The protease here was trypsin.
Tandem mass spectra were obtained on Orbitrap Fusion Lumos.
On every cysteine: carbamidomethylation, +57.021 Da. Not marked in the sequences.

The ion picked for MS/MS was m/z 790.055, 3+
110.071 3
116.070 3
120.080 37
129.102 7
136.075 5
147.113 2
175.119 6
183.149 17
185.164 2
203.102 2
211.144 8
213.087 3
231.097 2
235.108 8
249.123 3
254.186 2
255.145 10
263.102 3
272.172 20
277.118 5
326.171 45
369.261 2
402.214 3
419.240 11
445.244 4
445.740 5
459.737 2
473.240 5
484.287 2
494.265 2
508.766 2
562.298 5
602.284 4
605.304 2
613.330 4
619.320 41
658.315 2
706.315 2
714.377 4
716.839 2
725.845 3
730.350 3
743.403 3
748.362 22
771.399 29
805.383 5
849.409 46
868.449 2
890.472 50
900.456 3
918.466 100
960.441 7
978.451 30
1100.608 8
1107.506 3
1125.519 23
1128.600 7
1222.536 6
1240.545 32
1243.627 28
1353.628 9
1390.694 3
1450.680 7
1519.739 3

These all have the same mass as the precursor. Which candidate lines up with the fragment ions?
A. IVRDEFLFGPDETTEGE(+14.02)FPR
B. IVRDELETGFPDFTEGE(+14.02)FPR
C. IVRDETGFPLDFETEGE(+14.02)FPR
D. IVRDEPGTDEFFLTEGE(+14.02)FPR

Answer: C

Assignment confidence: fairly high, 90%
Ions assigned: b8 at 918.466; a8 at 890.472; y7 at 849.409; PLD internal at 326.171; y5 at 619.320; Imm-F at 120.080; y10 at 1240.545; y8 at 978.451; b7 at 771.399; b11 at 1243.627; y9 at 1125.519; y6 at 748.362; y2 at 272.172; PL-CO internal at 183.149; y3 at 419.240; y2-NH3 at 255.145; y11 at 1353.628; PL internal at 211.144; a10 at 1100.608; DF-CO internal at 235.108; b10 at 1128.600; y12 at 1450.680; y8-H2O at 960.441; y1 at 175.119; y10-H2O at 1222.536; FPLD internal at 473.240; FE internal at 277.118; y4 at 562.298; PLDFE internal at 602.284; b6 at 714.377; b5 at 613.330; a7 at 743.403; y3-NH3 at 402.214; DF internal at 263.102; y12 2+ at 725.845; FE-CO internal at 249.123; y9-H2O at 1107.506; b13 at 1519.739; y6-H2O at 730.350; b12 at 1390.694; ET-H2O internal at 213.087; b8-H2O at 900.456; b4 at 484.287; ET-CO internal at 203.102; a2 at 185.164; y12-H2O 2+ at 716.839; b3 at 369.261; ET internal at 231.097; b8 2+ at 459.737